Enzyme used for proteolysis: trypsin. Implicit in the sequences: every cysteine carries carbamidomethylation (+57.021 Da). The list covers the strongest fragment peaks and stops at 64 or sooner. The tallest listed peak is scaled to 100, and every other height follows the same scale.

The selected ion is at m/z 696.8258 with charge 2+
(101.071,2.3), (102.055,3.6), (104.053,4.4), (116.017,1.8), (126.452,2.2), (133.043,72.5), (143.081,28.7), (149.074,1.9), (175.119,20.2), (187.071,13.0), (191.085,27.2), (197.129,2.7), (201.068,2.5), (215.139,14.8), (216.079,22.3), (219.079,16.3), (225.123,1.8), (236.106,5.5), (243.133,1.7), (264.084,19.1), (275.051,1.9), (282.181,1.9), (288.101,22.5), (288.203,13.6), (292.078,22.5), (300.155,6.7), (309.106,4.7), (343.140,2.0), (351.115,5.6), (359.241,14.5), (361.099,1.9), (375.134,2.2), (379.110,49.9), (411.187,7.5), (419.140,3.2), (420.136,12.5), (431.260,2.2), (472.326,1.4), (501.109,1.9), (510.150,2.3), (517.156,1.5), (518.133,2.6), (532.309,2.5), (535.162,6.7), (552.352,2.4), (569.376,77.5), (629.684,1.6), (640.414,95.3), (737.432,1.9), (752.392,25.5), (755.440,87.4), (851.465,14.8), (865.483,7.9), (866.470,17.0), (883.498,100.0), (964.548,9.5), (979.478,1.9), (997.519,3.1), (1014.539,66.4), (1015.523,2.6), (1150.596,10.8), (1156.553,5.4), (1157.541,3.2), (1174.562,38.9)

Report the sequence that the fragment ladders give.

Precursor neutral mass is 1391.637 Da (m/z 696.8258, charge state 2+).

The y-ion series, read from the C-terminus, with a start of 19.018 (water plus a proton):
y1 175.119: +156.101 = R
y2 288.203: +113.084 = L/I
y3 359.241: +71.038 = A
y4 472.326: +113.085 = L/I
y5 569.376: +97.050 = P
y6 640.414: +71.038 = A
y7 755.440: +115.026 = D
y8 883.498: +128.058 = Q
y9 1014.539: +131.041 = M
y10 1174.562: +160.023 = C(+57.02)
Last y ion to MH+: 218.08 = possibly A + M(+15.99), or M + S (order not shown)

The b ions, taken from the N-terminus, build up from a proton (1.007):
b2 219.079: +218.072 = possibly A + M(+15.99), or M + S (order not shown)
b3 379.110: +160.031 = C(+57.02)
b4 510.150: +131.040 = M

These singly charged ions give only part of the sequence: {218.072}CMQDAPLALR. Mass does not tell L from I, so L stands for either.

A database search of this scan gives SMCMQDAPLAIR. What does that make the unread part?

218.072 = SM (calculated 218.073)
Whole peptide: calculated 1391.636 Da, measured 1391.637.

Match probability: 0.99
What each peak is: 101.071 [immonium Q]; 104.053 [immonium M]; 133.043 [immonium C(cam)]; 175.119 [y1]; 187.071 [int(DA)]; 191.085 [a2]; 201.068 [b2-H2O]; 219.079 [b2]; 264.084 [int(MC-CO)]; 282.181 [int(APL)]; 288.203 [y2]; 292.078 [int(MC)]; 351.115 [a3]; 359.241 [y3]; 361.099 [b3-H2O]; 375.134 [int(MQD)]; 379.110 [b3]; 420.136 [int(CMQ)]; 472.326 [y4]; 510.150 [b4]; 535.162 [int(CMQD)]; 552.352 [y5-NH3]; 569.376 [y5]; 640.414 [y6]; 737.432 [y7-H2O]; 755.440 [y7]; 865.483 [y8-H2O]; 866.470 [y8-NH3]; 883.498 [y8]; 997.519 [y9-NH3]; 1014.539 [y9]; 1156.553 [y10-H2O]; 1157.541 [y10-NH3]; 1174.562 [y10]